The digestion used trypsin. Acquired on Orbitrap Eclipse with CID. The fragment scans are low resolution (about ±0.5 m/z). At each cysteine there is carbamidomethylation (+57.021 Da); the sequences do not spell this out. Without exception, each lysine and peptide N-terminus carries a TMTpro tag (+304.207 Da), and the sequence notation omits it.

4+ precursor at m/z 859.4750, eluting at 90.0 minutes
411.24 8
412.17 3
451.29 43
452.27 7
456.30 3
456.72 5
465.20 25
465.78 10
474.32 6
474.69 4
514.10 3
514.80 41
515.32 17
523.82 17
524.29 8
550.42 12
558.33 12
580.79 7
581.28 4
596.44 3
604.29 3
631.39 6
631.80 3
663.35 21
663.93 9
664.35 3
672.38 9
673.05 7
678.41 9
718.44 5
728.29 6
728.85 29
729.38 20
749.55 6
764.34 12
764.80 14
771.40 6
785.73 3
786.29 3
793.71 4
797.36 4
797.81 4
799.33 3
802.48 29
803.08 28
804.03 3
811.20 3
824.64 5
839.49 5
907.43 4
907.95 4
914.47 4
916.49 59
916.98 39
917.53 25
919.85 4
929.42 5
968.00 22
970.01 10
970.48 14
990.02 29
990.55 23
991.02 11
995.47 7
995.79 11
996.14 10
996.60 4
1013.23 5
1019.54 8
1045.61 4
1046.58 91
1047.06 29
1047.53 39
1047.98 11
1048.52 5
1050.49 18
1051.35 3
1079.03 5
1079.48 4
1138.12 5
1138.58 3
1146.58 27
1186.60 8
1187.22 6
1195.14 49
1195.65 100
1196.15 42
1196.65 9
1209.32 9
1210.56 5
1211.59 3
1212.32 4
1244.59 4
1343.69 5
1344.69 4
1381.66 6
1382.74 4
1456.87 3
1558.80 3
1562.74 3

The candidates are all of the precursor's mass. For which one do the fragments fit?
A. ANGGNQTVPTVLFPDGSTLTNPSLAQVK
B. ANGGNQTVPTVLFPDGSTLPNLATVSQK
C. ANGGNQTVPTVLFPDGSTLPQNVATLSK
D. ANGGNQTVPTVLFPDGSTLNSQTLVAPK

Answer: A
Matched b and y fragment ions: 18 for A, 14 for B, 14 for C and 13 for D.

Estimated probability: 99%
Ions assigned:
- 451.29: y1
- 452.27: y1 iso1
- 523.82: y7^2 or b8^2
- 550.42: y2
- 604.29: b4
- 672.38: b11^2
- 678.41: y3
- 718.44: b5
- 749.55: y4
- 802.48: b13^2
- 916.49: y15^2
- 990.02: y16^2
- 1047.06: y17^2
- 1146.58: y19^2
- 1195.14: y20^2 or b21^2
- 1456.87: b12